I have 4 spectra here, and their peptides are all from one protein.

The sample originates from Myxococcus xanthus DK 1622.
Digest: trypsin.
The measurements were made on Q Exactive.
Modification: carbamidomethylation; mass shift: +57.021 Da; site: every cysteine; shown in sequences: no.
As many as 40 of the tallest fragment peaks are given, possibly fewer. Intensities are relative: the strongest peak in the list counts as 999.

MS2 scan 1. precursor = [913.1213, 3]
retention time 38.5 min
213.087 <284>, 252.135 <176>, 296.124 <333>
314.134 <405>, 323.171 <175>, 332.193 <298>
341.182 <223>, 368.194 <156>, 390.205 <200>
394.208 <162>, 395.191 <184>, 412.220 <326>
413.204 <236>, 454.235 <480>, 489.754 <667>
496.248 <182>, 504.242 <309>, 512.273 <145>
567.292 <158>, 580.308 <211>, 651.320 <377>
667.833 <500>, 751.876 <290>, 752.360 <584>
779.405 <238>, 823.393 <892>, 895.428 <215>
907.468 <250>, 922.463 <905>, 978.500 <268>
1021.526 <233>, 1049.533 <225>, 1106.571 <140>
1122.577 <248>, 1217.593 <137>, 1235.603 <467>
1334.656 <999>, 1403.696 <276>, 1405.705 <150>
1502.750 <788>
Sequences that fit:
- APATAPAAQQAAGEPAPDTVVATFGDGQK | 0.98
Annotation: 213.087 = PD internal, 296.124 = PDT-H2O internal, 314.134 = PDT internal, 323.171 = b4-H2O, 332.193 = y3, 341.182 = b4, 368.194 = PAAQ internal, 394.208 = b5-H2O, 395.191 = EPAP internal, 412.220 = b5, 413.204 = PDTV internal, 496.248 = PAAQQ internal, 504.242 = y5, 512.273 = PDTVV internal, 567.292 = PAAQQA internal, 580.308 = b7, 651.320 = y6, 667.833 = y13^2, 751.876 = y15^2, 752.360 = y7, 779.405 = b9, 823.393 = y8, 907.468 = b10, 922.463 = y9, 978.500 = b11, 1021.526 = y10, 1049.533 = b12, 1106.571 = b13, 1122.577 = y11, 1217.593 = b14-H2O, 1235.603 = b14, 1334.656 = y13, 1403.696 = b16, 1405.705 = y14, 1502.750 = y15

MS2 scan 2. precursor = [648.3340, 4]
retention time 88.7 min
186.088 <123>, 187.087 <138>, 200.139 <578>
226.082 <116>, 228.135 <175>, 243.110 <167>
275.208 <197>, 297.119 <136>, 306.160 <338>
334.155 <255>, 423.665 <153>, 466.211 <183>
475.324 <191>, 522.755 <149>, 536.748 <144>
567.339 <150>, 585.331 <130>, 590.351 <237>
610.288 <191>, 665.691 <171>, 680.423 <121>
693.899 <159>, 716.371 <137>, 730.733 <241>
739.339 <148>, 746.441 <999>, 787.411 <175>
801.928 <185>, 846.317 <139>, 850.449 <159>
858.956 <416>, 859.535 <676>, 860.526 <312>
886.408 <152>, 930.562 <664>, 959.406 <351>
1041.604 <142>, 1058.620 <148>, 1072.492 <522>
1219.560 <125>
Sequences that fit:
- FWEMHDLLFANQQALGVDSLKK | 0.99
Annotation: 186.088 = AN internal, 243.110 = NQ internal, 275.208 = y2, 306.160 = a2, 334.155 = b2, 423.665 = b6^2, 475.324 = y4, 536.748 = b8^2, 585.331 = y11-NH3^2, 590.351 = y5, 610.288 = b9^2, 746.441 = y7, 846.317 = b6, 930.562 = y9, 959.406 = b7, 1058.620 = y10, 1072.492 = b8, 1219.560 = b9

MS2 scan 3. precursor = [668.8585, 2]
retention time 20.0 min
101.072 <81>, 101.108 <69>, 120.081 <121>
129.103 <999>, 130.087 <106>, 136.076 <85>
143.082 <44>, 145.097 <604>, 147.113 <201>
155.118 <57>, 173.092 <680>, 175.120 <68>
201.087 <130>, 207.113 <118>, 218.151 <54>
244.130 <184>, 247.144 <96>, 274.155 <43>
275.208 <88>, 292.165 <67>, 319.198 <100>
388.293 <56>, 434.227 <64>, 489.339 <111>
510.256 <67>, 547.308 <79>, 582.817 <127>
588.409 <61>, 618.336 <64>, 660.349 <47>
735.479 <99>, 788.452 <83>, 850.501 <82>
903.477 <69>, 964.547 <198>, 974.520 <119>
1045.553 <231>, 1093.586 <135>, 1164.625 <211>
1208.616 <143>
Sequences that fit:
- KYAADLQLDTAK | 0.99
Annotation: 101.072 = immonium Q, 101.108 = a1, 129.103 = y1-H2O, 130.087 = y1-NH3, 136.076 = immonium Y, 147.113 = y1, 218.151 = y2, 274.155 = b2-H2O, 292.165 = b2, 319.198 = y3, 434.227 = y4, 547.308 = y5, 660.349 = precursor-NH3^2, 788.452 = y7, 974.520 = y9, 1045.553 = y10, 1208.616 = y11
Probable co-eluting peptide: TAAENDFVTLKK, 2+, precursor 668.86. Ions: 173.092 = b2, 244.130 = b3, 275.208 = y2, 388.293 = y3, 489.339 = y4, 588.409 = y5, 735.479 = y6, 850.501 = y7, 964.547 = y8, 1093.586 = y9, 1164.625 = y10

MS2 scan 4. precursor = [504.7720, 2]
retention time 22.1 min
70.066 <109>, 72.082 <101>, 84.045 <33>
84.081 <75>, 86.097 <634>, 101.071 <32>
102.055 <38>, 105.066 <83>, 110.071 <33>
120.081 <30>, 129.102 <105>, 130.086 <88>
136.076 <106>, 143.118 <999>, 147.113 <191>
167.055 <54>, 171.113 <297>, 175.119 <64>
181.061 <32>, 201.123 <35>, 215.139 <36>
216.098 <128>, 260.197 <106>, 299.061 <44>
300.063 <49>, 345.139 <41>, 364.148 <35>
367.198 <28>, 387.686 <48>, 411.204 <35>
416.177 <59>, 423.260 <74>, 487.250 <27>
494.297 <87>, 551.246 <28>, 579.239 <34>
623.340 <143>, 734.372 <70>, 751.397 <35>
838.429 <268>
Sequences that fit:
- GLSQEAYLK | 0.99
Annotation: 84.045 = immonium E-H2O, 84.081 = immonium K-NH3, 86.097 = immonium L/I, 101.071 = immonium Q, 102.055 = immonium E, 129.102 = y1-H2O, 130.086 = y1-NH3, 136.076 = immonium Y, 143.118 = a2, 147.113 = y1, 171.113 = b2, 201.123 = LS internal, 216.098 = SQ internal, 260.197 = y2, 345.139 = SQE internal, 364.148 = EAY internal, 367.198 = y6-H2O^2, 411.204 = y7-NH3^2, 416.177 = SQEA internal, 423.260 = y3, 494.297 = y4, 623.340 = y5, 734.372 = y6-NH3, 751.397 = y6, 838.429 = y7

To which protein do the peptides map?
Lipoprotein (MXAN_4966, Q1D2K1).

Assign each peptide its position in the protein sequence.
APATAPAAQQAAGEPAPDTVVATFGDGQK (27-55), GLSQEAYLK (101-109), FWEMHDLLFANQQALGVDSLKK (268-289), KYAADLQLDTAK (289-300).

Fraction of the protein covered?
The peptides include 71 of the 361 residues of the protein (20%).